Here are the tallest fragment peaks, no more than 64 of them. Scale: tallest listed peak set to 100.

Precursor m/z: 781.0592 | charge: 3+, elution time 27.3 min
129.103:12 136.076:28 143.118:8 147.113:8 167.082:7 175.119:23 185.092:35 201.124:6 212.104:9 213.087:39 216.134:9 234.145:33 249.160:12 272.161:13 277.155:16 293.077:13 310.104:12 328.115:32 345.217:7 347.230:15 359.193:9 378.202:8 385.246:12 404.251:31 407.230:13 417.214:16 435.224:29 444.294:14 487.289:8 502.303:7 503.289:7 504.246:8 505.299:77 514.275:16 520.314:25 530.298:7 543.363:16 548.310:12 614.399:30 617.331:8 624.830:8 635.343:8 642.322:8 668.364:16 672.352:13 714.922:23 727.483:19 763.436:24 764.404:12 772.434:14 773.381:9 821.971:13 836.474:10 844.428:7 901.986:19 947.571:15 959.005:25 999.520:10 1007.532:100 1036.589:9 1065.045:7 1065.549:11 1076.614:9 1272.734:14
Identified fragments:
136.076 → imm(Y)
175.119 → y1
185.092 → a2
212.104 → int(PN)
213.087 → b2
249.160 → int(YL-CO)
277.155 → int(YL)
310.104 → b3-H2O
328.115 → b3
444.294 → y4
530.298 → y10-NH3++
543.363 → y5
614.399 → y6
714.922 → y13++
727.483 → y7
763.436 → y14-H2O++
772.434 → y14++
821.971 → y15++
901.986 → y16++
947.571 → y9
959.005 → y17++
1007.532 → y18++
1065.045 → y19++
1065.549 → y19++ 13C
1076.614 → y10
1272.734 → y12
Possible peptides:
  DPDPNC(+57.02)VDRPVEGYLAVAVVR - almost certain
Formula: C101H161N29O33S
Monoisotopic mass: 2340.1532 Da
Mass error: +1.1 ppm
From protein: Lactotransferrin (LTF, P02788)
Precursor neutral mass: 2340.156 Da
Specificity: one end was not made by the enzyme

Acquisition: Organism: Homo sapiens. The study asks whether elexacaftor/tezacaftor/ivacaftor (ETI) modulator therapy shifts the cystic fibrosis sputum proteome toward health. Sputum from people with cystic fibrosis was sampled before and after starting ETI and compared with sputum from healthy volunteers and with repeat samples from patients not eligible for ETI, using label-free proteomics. Sample conditions: material: sputum. Digestion was done with trypsin. The spectra were recorded on Q Exactive HF.